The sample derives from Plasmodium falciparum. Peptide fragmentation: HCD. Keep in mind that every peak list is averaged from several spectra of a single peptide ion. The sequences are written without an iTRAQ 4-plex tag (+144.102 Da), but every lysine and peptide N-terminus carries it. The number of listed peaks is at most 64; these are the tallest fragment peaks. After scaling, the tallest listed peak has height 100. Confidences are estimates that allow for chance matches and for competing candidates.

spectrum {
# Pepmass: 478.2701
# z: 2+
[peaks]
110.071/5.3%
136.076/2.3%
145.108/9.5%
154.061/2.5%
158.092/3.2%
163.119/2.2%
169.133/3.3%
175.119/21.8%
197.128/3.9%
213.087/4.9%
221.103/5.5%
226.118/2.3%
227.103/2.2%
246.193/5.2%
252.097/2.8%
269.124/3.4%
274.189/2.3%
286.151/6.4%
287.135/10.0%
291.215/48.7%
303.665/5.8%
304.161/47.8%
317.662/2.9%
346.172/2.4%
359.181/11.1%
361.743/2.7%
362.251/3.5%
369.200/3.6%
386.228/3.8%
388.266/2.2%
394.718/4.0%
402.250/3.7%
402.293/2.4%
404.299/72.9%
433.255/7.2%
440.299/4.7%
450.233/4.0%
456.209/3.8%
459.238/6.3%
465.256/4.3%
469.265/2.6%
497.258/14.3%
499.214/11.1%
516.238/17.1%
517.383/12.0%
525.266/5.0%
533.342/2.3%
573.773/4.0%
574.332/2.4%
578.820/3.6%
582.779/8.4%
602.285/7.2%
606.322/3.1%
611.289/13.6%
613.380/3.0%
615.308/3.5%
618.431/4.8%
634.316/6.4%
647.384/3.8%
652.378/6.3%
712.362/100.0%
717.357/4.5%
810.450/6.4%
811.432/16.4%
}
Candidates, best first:
#1 VPVPDER, 99%
Calculated mass: 954.5256 Da
Share of listed intensity explained: 40%
Ions assigned:
175.119 → y1
304.161 → y2
516.238 → y4
615.308 → y5
712.362 → y6
440.299 → b3
652.378 → b5
158.092 → y1-NH3
286.151 → y2-H2O
287.135 → y2-NH3
499.214 → y4-NH3
469.265 → precursor-H2O++
145.108 → whole tag